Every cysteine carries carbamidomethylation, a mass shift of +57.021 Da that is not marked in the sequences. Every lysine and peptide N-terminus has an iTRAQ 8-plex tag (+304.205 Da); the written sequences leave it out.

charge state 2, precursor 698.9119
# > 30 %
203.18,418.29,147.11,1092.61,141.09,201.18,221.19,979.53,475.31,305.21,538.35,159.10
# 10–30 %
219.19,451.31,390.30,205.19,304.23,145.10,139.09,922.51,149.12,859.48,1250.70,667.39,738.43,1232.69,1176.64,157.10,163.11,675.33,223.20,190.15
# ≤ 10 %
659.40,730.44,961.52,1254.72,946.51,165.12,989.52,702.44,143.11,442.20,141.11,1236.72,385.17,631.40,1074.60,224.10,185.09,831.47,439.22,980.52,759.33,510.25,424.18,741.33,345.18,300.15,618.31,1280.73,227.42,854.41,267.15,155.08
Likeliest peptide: LGPSAESK (99%)
Modifications: only the fixed ones
Molecular formula: C47[13C]14H105N15[15N]2O19
Theoretical neutral mass: 1395.8183 Da
Precursor mass error: -6.5 ppm
Share of listed intensity explained: 36%
Cleavages seen: 6 of 7
Ions assigned:
m/z 305.21: whole tag
m/z 385.17: int(PSAE)
m/z 390.30: a1
m/z 418.29: b1
m/z 451.31: y1
m/z 475.31: b2
m/z 538.35: y2
m/z 631.40: a4
m/z 659.40: b4
m/z 667.39: y3
m/z 702.44: a5
m/z 730.44: b5
m/z 738.43: y4
m/z 859.48: b6
m/z 922.51: y6
m/z 946.51: b7
m/z 961.52: y7-H2O
m/z 979.53: y7

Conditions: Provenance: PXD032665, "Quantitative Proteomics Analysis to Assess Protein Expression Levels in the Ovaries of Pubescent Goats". Taxonomy: Capra hircus. Sample details: strain: Anhui white goat; material: ovary; itraq mix: prepubertal and pubertal ovaries. Enzyme used for proteolysis: trypsin. Measurements were performed with Q Exactive HF as the instrument.